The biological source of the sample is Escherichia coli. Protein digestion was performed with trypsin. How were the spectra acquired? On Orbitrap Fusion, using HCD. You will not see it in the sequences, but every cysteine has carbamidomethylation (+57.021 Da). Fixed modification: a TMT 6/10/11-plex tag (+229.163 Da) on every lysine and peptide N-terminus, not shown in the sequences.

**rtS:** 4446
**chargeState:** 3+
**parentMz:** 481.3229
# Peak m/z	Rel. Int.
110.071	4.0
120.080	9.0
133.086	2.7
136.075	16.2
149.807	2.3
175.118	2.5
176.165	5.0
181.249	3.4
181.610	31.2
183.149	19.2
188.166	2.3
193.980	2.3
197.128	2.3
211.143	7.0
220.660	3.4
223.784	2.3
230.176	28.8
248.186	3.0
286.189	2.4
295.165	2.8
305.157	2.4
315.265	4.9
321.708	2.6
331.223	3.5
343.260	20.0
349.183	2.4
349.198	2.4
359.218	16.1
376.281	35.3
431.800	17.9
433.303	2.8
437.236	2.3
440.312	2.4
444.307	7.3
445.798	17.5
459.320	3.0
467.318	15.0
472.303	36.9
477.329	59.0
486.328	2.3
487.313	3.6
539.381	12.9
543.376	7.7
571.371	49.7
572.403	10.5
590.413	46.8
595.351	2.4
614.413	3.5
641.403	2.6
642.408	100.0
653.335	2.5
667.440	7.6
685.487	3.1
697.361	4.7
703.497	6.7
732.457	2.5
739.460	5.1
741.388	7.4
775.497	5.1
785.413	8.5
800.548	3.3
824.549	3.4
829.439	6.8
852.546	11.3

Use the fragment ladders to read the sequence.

Charge 3+ and m/z 481.3229 put the neutral mass of the precursor at 1440.947 Da.

The y ladder begins at 19.018 (water plus a proton) and is read from the C-terminus:
y1 376.281: +357.263 = K(+229.16)
y2 477.329: +101.048 = T
y3 590.413: +113.084 = L/I
y4 703.497: +113.084 = L/I
y5 800.548: +97.051 = P
Beyond the last y ion, up to the whole peptide (MH+): 641.41 = residues left unassigned

b series from the N-terminal end, starting value H+ (1.007):
b1 359.218: +358.211 = E with the terminal +229.16
b2 472.303: +113.085 = L/I
b3 571.371: +99.068 = V
b4 642.408: +71.037 = A
b5 739.460: +97.052 = P
b6 852.546: +113.086 = L/I
Difference between MH+ less water and the last b ion: 571.40 = residues left unassigned

Sequence matched: ELVAPILTK (theoretical mass 1440.932 Da). The mass differences alone cannot distinguish L from I.

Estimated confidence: 99%
Peaks accounted for: a1+ = 331.223, b1+ = 359.218, y1+ = 376.281, a2+ = 444.307, y2-H2O+ = 459.320, b2+ = 472.303, y2+ = 477.329, a3+ = 543.376, b3+ = 571.371, y3-H2O+ = 572.403, y3+ = 590.413, a4+ = 614.413, b4+ = 642.408, y4-H2O+ = 685.487, y4+ = 703.497, b5+ = 739.460, y5+ = 800.548, a6+ = 824.549, b6+ = 852.546